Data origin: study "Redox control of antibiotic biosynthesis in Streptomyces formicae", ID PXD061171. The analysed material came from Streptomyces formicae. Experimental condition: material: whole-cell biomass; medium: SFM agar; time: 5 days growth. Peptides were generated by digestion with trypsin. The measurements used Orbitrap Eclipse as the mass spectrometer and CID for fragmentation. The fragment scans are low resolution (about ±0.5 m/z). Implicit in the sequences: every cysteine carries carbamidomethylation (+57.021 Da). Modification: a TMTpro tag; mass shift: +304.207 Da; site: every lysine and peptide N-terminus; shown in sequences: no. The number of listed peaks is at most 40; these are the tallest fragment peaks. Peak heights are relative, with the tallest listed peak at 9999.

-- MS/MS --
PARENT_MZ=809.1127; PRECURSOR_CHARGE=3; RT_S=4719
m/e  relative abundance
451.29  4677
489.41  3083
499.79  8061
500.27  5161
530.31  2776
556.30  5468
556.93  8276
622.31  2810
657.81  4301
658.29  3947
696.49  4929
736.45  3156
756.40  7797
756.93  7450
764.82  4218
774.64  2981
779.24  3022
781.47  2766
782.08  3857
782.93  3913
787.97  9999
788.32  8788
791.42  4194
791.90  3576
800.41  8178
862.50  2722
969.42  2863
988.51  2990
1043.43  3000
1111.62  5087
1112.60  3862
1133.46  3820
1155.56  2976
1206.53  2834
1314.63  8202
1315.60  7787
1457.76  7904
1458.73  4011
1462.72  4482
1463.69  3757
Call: AIPAFGHLPYVM(+15.99)GEGNK
Assignment confidence: 90%
Formula: C99[13C]14H175N23[15N]4O29S; Precursor error: +1.7 ppm; Source protein: Glutamate--tRNA ligase (gltX, A0A291QH24); Location: 241-257; Organism: Streptomyces formicae; Precursor neutral mass: 2424.316 Da
Fragment annotation: y1 (451.29) | b2 (489.41) | b7^2+ (499.79) | b8^2+ (556.30) | y3 (622.31) | y9^2+ (657.81) | y11^2+ (782.93) | y15^2+ (969.42) | b8 (1111.62) | b8 isotope (1112.60) | y9 (1314.63) | y9 isotope (1315.60)